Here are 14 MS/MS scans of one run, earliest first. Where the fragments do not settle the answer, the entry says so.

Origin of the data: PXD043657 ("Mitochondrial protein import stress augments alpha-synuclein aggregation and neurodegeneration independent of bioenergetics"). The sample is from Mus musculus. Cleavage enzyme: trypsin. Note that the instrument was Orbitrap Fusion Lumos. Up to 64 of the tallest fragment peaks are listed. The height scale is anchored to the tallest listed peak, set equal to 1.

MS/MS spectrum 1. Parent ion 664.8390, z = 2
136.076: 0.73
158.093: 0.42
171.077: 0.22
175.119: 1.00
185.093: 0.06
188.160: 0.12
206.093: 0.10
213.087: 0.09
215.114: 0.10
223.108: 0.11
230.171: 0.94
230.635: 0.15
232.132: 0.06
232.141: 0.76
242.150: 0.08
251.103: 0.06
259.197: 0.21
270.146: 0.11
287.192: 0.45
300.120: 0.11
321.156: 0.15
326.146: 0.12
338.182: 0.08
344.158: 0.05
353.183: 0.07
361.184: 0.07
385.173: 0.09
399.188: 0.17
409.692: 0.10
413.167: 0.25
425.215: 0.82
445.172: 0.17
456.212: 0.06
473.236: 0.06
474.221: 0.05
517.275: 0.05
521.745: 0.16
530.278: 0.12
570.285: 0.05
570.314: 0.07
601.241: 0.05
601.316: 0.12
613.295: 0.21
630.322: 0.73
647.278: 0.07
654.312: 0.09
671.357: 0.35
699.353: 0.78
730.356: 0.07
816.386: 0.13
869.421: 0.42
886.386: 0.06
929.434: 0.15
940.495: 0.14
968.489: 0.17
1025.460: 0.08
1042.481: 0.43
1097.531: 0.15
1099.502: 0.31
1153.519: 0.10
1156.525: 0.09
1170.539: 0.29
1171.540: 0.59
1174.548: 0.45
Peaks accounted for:
mz,ion
175.119,y1
232.141,y2
361.184,y3
517.275,y5
630.322,y6
816.386,y8
929.434,y9
1042.481,y10
521.745,y10++
287.192,b1
570.314,b4
699.353,b5
869.421,b7
968.489,b8
1097.531,b9
158.093,y1-NH3
215.114,y2-NH3
344.158,y3-NH3
613.295,y6-NH3
456.212,y9-H2O++
1025.460,y10-NH3
259.197,a1
671.357,a5
940.495,a8
171.077,internal-P[Oxidation]G
270.146,internal-P[Oxidation]GV
300.120,internal-P[Oxidation]GE
399.188,internal-EP[Oxidation]GV
413.167,internal-P[Oxidation]P[Oxidation]GE
230.171,tag ion
Sequence: [TMT6plex]-GP[Oxidation]P[Oxidation]GEP[Oxidation]GVEGR 0.90

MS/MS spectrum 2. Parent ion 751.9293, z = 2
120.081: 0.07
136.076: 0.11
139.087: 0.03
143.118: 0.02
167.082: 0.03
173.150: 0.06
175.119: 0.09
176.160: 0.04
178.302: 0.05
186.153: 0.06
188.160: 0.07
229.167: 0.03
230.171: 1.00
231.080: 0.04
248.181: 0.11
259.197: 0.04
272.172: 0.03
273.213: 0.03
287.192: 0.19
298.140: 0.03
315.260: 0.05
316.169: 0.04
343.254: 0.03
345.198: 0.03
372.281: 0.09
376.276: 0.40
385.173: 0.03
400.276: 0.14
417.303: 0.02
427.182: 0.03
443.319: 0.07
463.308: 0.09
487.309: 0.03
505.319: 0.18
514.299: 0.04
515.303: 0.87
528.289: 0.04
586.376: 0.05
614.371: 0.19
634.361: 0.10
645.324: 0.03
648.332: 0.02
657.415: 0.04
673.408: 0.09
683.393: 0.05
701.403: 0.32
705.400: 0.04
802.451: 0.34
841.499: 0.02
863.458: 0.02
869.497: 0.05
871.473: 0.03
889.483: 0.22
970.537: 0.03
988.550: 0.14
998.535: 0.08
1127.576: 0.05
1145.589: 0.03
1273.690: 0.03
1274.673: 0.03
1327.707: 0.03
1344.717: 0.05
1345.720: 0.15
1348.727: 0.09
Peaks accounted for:
mz,ion
376.276,y1
505.319,y2
634.361,y3
705.400,y4
802.451,y5
889.483,y6
988.550,y7
287.192,b1
400.276,b2
515.303,b3
614.371,b4
701.403,b5
869.497,b7
998.535,b8
1127.576,b9
871.473,y6-H2O
970.537,y7-H2O
683.393,b5-H2O
259.197,a1
372.281,a2
487.309,a3
586.376,a4
673.408,a5
841.499,a7
298.140,internal-PAE
385.173,internal-SPAE
427.182,internal-PAEE
230.171,tag ion
Sequence: [TMT6plex]-GLDVSPAEEK[TMT6plex] 0.99

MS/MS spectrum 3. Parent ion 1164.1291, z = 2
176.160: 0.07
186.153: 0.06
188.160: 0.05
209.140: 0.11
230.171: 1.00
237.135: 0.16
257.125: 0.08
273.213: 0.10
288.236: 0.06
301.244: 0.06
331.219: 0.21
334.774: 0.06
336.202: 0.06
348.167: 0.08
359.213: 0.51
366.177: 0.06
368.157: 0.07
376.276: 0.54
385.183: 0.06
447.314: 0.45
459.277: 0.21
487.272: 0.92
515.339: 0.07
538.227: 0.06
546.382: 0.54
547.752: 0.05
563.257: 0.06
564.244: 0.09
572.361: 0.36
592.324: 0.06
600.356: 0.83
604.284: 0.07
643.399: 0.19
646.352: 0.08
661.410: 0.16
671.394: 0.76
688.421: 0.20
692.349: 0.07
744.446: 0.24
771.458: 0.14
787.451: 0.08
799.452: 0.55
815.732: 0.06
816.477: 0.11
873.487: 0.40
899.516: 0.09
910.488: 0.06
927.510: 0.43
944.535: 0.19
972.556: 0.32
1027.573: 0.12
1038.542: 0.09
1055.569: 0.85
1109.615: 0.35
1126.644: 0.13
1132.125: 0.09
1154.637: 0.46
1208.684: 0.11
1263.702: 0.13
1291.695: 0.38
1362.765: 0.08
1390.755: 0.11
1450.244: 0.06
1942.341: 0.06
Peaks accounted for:
mz,ion
376.276,y1
447.314,y2
546.382,y3
661.410,y4
359.213,b1
487.272,b2
600.356,b3
671.394,b4
799.452,b5
927.510,b6
1055.569,b7
1154.637,b8
1291.695,b9
646.352,b9++
1390.755,b10
643.399,y4-H2O
744.446,y5-CH4SO
873.487,y6-CH4SO
972.556,y7-CH4SO
1109.615,y8-CH4SO
1208.684,y9-CH4SO
910.488,b6-NH3
1038.542,b7-NH3
331.219,a1
459.277,a2
572.361,a3
771.458,a5
899.516,a6
1027.573,a7
1126.644,a8
1263.702,a9
1362.765,a10
1132.125,precursor-CH4SO++
209.140,internal-VH-CO
237.135,internal-VH
257.125,internal-QQ
336.202,internal-VHV
348.167,internal-HVE-H2O
366.177,internal-HVE
385.183,internal-QQQ
230.171,tag ion
Sequence: [TMT6plex]-EQLAQQQVHVEM[Oxidation]DVAK[TMT6plex] 0.99

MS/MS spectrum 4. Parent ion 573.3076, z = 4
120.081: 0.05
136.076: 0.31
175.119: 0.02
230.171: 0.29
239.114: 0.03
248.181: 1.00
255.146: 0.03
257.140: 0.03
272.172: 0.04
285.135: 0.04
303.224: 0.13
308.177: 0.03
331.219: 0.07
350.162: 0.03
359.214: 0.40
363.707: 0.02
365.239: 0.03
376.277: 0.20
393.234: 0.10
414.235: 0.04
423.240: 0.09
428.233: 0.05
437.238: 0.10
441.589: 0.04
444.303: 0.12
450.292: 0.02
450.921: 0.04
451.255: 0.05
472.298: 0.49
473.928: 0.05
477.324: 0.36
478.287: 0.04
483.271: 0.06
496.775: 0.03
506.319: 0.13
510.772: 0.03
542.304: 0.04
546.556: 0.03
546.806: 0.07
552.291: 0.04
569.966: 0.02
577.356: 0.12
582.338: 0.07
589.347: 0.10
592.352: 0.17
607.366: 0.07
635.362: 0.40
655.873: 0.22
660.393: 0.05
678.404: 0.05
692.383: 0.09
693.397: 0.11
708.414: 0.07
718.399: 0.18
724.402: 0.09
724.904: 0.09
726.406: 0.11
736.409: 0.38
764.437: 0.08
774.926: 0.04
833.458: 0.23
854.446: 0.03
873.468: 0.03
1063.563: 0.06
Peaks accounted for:
mz,ion
175.119,y1
272.172,y2
589.347,y5
726.406,y6
363.707,y6++
393.234,b1
506.319,b2
577.356,b3
678.404,b4
255.146,y2-NH3
660.393,b4-H2O
365.239,a1
120.081,immonium F
136.076,immonium Y
230.171,tag ion
Sequence: [TMT6plex]-YLATASTM[Oxidation]DHARHGFLPR at M+1 0.70

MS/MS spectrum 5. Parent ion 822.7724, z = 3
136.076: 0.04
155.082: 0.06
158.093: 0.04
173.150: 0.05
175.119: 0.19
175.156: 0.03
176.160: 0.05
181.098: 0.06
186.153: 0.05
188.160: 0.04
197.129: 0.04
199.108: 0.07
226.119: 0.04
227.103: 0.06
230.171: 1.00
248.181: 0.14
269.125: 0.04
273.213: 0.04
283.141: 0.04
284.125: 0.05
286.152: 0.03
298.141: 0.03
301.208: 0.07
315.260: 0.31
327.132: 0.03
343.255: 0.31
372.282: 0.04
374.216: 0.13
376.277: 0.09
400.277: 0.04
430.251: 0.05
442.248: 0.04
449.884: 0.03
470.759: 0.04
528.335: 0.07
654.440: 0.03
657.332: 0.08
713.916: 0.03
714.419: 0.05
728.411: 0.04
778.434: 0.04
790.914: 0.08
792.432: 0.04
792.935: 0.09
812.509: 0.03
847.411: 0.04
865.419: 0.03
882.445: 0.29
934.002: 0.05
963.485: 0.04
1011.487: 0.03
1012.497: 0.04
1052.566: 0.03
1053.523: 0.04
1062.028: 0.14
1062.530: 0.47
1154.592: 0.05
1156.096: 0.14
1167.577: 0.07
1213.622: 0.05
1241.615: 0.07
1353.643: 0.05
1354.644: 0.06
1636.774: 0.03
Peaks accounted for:
mz,ion
175.119,y1
374.216,y3
657.332,y6
882.445,y8
1011.487,y9
1167.577,y11
1353.643,y13
1062.028,y21++
343.255,b1
654.440,b4
812.509,b6
792.432,b14++
158.093,y1-NH3
286.152,y2-NH3
865.419,y8-NH3
1636.774,y16-NH3
1053.523,y21-NH3++
315.260,a1
283.141,internal-PQG
284.125,internal-GPE
298.141,internal-PEA
230.171,tag ion
792.935,b14++ M+1
1012.497,y9 M+1
1062.530,y21++ M+1
1354.644,y13 M+1
Sequence: [TMT6plex]-LPTLGTGSRGEGVEPQGPEAQR at M+1 0.90

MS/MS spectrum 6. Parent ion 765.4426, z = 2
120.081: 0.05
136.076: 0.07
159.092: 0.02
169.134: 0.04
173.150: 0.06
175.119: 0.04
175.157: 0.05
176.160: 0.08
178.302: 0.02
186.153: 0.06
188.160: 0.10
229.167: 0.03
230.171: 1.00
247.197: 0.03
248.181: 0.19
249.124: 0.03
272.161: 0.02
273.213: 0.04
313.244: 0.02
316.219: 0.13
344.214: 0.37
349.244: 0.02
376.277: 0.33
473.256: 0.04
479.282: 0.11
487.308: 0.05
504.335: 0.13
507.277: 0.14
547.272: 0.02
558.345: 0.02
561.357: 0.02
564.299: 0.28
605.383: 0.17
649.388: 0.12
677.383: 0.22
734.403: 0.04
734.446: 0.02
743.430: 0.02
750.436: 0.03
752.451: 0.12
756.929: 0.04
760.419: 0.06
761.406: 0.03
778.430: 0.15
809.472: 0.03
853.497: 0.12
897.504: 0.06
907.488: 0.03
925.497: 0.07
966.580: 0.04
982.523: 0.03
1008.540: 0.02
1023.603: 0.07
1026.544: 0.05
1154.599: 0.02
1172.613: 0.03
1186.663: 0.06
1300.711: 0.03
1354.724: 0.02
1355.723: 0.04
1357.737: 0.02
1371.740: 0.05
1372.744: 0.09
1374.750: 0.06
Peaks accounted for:
mz,ion
376.277,y1
504.335,y2
605.383,y3
752.451,y4
853.497,y5
966.580,y6
1023.603,y7
1186.663,y8
344.214,b1
507.277,b2
564.299,b3
677.383,b4
778.430,b5
925.497,b6
1026.544,b7
1154.599,b8
487.308,y2-NH3
734.446,y4-H2O
547.272,b3-NH3
760.419,b5-H2O
761.406,b5-NH3
907.488,b6-H2O
1008.540,b7-H2O
316.219,a1
479.282,a2
649.388,a4
750.436,a5
897.504,a6
756.929,precursor-NH3++
249.124,internal-TF
272.161,internal-GLT
120.081,immonium F
136.076,immonium Y
230.171,tag ion
Sequence: [TMT6plex]-NYGLTFTQK[TMT6plex] 0.99

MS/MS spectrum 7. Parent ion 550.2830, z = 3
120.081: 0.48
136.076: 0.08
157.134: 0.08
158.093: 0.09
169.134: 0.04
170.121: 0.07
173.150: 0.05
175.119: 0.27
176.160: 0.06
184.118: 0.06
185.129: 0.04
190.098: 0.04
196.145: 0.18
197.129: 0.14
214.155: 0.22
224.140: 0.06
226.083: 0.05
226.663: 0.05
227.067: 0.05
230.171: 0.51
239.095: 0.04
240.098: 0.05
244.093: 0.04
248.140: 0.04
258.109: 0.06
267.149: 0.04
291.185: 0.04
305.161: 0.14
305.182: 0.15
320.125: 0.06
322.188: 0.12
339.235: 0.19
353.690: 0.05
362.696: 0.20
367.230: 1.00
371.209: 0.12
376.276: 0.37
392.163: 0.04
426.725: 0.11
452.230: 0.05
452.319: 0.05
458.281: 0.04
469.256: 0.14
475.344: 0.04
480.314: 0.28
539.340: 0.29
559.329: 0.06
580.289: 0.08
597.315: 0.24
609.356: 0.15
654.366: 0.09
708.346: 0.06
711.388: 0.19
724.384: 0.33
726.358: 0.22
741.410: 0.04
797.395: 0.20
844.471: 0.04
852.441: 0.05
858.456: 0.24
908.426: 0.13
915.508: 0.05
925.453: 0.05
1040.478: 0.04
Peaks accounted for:
mz,ion
175.119,y1
322.188,y2
469.256,y3
597.315,y4
726.358,y5
797.395,y6
925.453,y7
1040.478,y8
367.230,b1
184.118,b1++
480.314,b2
609.356,b3
305.182,b3++
724.384,b4
362.696,b4++
852.441,b5
426.725,b5++
158.093,y1-NH3
305.161,y2-NH3
452.230,y3-NH3
580.289,y4-NH3
708.346,y5-H2O
908.426,y7-NH3
353.690,b4-H2O++
339.235,a1
452.319,a2
240.098,internal-EQ-H2O
244.093,internal-DQ
258.109,internal-EQ
120.081,immonium F
230.171,tag ion
Sequence: [TMT6plex]-HIEDQAEQFFR 0.99

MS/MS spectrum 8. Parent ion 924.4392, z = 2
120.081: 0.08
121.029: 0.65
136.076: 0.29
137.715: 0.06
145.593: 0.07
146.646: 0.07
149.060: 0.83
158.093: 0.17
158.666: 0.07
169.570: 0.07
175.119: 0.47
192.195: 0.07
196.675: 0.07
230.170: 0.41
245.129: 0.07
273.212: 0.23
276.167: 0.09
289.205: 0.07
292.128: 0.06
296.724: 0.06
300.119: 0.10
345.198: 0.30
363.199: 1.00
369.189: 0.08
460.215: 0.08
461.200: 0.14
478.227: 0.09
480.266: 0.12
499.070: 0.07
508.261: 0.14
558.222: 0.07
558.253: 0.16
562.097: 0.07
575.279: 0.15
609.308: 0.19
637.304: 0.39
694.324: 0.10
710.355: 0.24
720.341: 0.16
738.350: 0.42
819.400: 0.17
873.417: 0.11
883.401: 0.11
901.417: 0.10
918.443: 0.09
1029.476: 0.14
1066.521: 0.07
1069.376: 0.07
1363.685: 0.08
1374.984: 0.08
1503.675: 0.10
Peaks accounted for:
mz,ion
175.119,y1
276.167,y2
363.199,y3
478.227,y4
575.279,y5
819.400,y7
1503.675,y12
345.198,b1
508.261,b2
637.304,b3
738.350,b4
901.417,b5
1029.476,b6
158.093,y1-NH3
460.215,y4-H2O
461.200,y4-NH3
558.253,y5-NH3
720.341,b4-H2O
883.401,b5-H2O
480.266,a2
609.308,a3
710.355,a4
873.417,a5
245.129,internal-PF
292.128,internal-YQ
300.119,internal-PN[Deamidated]S
120.081,immonium F
136.076,immonium Y
230.170,tag ion
Sequence: [TMT6plex]-DYETYQPFPN[Deamidated]STR 0.99

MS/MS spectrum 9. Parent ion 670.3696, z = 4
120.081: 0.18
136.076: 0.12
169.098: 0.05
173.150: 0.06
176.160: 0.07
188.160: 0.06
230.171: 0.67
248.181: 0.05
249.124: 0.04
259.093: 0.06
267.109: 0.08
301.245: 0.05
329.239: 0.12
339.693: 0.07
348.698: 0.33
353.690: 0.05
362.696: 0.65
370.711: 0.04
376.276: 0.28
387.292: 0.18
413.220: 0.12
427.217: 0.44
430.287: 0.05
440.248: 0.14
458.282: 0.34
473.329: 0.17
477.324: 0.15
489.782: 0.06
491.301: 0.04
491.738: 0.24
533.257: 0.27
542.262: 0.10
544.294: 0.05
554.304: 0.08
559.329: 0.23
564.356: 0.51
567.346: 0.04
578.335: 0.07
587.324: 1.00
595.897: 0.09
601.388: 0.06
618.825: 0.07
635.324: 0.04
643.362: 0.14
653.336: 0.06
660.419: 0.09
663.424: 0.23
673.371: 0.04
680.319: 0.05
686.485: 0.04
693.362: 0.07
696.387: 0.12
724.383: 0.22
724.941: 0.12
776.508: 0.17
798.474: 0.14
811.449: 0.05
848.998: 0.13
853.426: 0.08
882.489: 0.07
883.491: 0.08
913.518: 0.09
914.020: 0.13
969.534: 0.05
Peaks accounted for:
mz,ion
376.276,y1
477.324,y2
564.356,y3
663.424,y4
776.508,y5
660.419,y7++
724.941,y8++
798.474,y9++
848.998,y10++
913.518,y11++
329.239,b1
458.282,b2
587.324,b3
724.383,b4
362.696,b4++
853.426,b5
427.217,b5++
491.738,b6++
542.262,b7++
680.319,b9++
969.534,y12-NH3++
353.690,b4-H2O++
533.257,b7-H2O++
301.245,a1
430.287,a2
559.329,a3
696.387,a4
249.124,internal-TF
259.093,internal-EE
267.109,internal-EH
673.371,internal-EE[Carbamidomethyl]K[TMT6plex]
120.081,immonium F
230.171,tag ion
914.020,y11++ M+1
Sequence: [TMT6plex]-VEEHEETFEE[Carbamidomethyl]K[TMT6plex]LVSTK[TMT6plex] 0.70

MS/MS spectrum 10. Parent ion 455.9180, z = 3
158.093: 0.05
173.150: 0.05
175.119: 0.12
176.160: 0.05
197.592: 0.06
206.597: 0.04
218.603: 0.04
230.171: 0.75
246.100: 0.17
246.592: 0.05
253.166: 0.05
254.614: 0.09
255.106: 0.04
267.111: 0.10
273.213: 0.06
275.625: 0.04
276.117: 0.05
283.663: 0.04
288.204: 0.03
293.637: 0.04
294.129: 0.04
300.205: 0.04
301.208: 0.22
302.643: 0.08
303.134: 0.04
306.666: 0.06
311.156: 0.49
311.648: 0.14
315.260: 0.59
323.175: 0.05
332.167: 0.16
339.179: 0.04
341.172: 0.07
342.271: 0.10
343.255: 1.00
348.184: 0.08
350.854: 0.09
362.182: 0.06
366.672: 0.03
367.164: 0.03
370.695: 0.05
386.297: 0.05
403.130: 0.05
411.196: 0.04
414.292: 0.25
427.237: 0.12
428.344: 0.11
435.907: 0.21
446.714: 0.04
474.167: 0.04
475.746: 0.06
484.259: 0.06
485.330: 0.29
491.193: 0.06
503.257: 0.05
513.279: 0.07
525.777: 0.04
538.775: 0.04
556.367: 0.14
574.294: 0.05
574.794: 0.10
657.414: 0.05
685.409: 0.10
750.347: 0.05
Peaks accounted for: no assignments
Sequence: no reliable match

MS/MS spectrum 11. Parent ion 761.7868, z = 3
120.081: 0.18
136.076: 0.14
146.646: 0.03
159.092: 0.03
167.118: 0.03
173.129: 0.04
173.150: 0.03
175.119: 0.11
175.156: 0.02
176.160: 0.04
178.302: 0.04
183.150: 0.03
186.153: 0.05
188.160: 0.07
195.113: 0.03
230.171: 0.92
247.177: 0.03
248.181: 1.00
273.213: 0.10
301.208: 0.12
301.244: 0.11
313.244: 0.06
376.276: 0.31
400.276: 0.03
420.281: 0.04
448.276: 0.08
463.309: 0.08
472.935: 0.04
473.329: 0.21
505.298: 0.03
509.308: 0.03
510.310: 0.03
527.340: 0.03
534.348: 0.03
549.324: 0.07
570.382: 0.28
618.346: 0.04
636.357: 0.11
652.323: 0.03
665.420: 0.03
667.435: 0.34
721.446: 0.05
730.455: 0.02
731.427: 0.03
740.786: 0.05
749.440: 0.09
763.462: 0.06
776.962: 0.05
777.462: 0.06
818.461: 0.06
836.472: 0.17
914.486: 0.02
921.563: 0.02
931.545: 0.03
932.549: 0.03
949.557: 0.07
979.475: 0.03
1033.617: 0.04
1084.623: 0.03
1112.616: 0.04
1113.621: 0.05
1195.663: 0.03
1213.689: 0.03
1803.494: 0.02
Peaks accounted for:
mz,ion
376.276,y1
473.329,y2
570.382,y3
667.435,y4
301.208,b1
448.276,b2
549.324,b3
636.357,b4
749.440,b5
836.472,b6
949.557,b7
1112.616,b8
618.346,b4-H2O
731.427,b5-H2O
818.461,b6-H2O
931.545,b7-H2O
1195.663,b9-CH4SO
273.213,a1
420.281,a2
721.446,a5
921.563,a7
1084.623,a8
167.118,internal-PP-CO
195.113,internal-PP
505.298,internal-M[Oxidation]K[TMT6plex]
120.081,immonium F
136.076,immonium Y
230.171,tag ion
932.549,b7-H2O M+1
1113.621,b8 M+1
Sequence: [TMT6plex]-AFTSISLYM[Oxidation]K[TMT6plex]PPPK[TMT6plex] 0.98

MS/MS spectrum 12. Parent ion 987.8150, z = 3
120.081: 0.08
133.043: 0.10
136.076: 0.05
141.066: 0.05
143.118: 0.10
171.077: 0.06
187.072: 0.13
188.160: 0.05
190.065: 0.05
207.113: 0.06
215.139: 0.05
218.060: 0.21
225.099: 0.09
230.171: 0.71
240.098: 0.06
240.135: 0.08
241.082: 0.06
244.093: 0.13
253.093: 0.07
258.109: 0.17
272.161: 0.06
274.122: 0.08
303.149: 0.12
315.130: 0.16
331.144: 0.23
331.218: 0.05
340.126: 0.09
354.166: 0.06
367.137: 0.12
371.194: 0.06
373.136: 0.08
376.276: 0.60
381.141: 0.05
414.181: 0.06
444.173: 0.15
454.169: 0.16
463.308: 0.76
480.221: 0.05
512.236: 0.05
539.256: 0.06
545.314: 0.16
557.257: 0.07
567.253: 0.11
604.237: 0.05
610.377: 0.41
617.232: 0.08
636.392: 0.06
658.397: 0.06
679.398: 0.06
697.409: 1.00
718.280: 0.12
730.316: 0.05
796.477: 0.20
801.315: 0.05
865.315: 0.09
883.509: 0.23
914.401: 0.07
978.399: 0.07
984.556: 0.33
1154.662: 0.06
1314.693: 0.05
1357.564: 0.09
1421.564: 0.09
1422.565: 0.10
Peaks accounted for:
mz,ion
376.276,y1
463.308,y2
610.377,y3
697.409,y4
796.477,y5
883.509,y6
984.556,y7
1154.662,y9
1314.693,y10
187.072,b2
315.130,b3
444.173,b4
557.257,b5
1421.564,b12
679.398,y4-H2O
1357.564,b12-CH4SO
190.065,internal-C[Carbamidomethyl]G-CO
215.139,internal-IT
218.060,internal-C[Carbamidomethyl]G
225.099,internal-SH
240.098,internal-QE-H2O
244.093,internal-DQ
253.093,internal-HD
258.109,internal-QE
272.161,internal-GIT
274.122,internal-IC[Carbamidomethyl]
331.144,internal-IC[Carbamidomethyl]G
340.126,internal-SHD
367.137,internal-HDN
371.194,internal-QEL
373.136,internal-DQE
454.169,internal-SHDN
480.221,internal-HDNI
120.081,immonium F
133.043,immonium C(cam)
136.076,immonium Y
230.171,tag ion
1422.565,b12 M+1
Sequence: ADQELM[Oxidation]TYSHDNIIC[Carbamidomethyl]GITSVSFSK[TMT6plex] 0.95

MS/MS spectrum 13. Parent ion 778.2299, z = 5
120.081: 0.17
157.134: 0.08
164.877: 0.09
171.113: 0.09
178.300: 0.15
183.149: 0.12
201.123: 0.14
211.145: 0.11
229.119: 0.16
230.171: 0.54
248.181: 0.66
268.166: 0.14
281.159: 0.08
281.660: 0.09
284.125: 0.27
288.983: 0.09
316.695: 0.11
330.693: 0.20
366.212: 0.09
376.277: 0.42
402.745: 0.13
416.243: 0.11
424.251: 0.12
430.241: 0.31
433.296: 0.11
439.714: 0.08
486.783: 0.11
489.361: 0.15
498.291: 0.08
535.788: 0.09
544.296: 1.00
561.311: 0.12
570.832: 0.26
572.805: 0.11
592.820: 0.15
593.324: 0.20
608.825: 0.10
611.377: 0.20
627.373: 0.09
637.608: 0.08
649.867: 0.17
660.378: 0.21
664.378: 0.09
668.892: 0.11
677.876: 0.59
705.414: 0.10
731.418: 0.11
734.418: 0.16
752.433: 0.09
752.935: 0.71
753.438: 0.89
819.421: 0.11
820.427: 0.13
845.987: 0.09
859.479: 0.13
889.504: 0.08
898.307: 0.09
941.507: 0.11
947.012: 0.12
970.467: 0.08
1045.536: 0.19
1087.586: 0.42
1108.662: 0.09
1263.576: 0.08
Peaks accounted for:
mz,ion
489.361,y2
889.504,y14++
424.251,b2
561.311,b3
281.159,b3++
660.378,b4
330.693,b4++
731.418,b5
366.212,b5++
859.479,b6
430.241,b6++
486.783,b7++
1087.586,b8
544.296,b8++
592.820,b9++
677.876,b11++
734.418,b12++
941.507,b16++
535.788,b8-NH3++
268.166,internal-PLG
120.081,immonium F
230.171,tag ion
593.324,b9++ M+1
Sequence: [TMT6plex]-GHHVAQLDPLGILDADLDSFVPSDLITTIDK[TMT6plex]L 0.90

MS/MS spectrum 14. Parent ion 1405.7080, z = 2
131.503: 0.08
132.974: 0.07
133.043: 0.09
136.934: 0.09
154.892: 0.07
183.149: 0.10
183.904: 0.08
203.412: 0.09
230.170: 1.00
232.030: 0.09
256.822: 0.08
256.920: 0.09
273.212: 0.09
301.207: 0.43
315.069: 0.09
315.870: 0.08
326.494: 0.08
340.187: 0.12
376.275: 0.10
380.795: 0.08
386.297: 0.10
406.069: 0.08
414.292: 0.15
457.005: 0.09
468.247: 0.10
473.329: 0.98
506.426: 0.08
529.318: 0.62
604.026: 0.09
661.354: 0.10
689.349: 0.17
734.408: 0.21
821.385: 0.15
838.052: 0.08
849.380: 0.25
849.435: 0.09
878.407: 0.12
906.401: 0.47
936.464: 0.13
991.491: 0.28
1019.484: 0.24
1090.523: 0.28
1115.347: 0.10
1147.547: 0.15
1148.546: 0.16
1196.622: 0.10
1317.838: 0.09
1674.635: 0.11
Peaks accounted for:
mz,ion
376.275,y1
473.329,y2
734.408,y4
849.435,y5
936.464,y6
1196.622,y8
301.207,b1
414.292,b2
529.318,b3
689.349,b4
849.380,b5
906.401,b6
1019.484,b7
1090.523,b8
1147.547,b9
273.212,a1
386.297,a2
661.354,a4
821.385,a5
878.407,a6
991.491,a7
340.187,internal-PLE
468.247,internal-PLEQ
133.043,immonium C(cam)
230.170,tag ion
1148.546,b9 M+1
Sequence: [TMT6plex]-ALDC[Carbamidomethyl]C[Carbamidomethyl]GIAGPLEQFISDTC[Carbamidomethyl]PK[TMT6plex] 0.99